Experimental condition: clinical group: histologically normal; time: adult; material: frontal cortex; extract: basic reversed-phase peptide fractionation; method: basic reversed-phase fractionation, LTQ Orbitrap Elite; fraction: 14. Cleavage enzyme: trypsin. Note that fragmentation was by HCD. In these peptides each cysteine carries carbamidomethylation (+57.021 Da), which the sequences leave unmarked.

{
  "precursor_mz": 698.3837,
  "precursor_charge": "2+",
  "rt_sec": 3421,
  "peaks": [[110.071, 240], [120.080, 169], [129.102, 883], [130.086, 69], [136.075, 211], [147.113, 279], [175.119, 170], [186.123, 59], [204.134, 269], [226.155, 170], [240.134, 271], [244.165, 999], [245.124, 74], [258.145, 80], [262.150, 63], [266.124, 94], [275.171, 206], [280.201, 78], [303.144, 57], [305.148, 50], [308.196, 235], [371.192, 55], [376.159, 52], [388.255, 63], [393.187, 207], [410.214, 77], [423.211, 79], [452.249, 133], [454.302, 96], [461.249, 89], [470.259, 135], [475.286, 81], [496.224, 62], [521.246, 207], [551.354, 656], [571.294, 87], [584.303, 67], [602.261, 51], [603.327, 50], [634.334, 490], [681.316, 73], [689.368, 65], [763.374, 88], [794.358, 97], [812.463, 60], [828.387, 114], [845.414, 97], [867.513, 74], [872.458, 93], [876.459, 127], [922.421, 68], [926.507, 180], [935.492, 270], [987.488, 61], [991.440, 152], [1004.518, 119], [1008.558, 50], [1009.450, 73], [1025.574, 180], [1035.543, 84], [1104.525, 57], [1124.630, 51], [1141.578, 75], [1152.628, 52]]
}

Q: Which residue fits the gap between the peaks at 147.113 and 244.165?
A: Between the peaks lies a gap of 97.052, matching proline (P), for which the residue mass is 97.053.

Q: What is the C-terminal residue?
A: Lysine, K.

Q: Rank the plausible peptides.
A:
- (+42.01)-AEKVNNFPPLPK - 99%

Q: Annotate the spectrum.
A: y2 = 244.17, y1-H2O = 129.10, y5 = 551.35, y1 = 147.11, internal PPL = 308.20, y8 = 926.51, y9 = 1025.57, y2-H2O = 226.16, imm(F) = 120.08, b4 = 470.26, b4-H2O = 452.25, b7-NH3 = 828.39, b7 = 845.41, y4 = 454.30, b7 2+ = 423.21, b6-NH3 = 681.32, y1-NH3 = 130.09, b5 = 584.30, y7 = 812.46, b3 = 371.19, internal NNF = 376.16, y9-NH3 = 1008.56

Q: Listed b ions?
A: b3, b4, b5 and b7.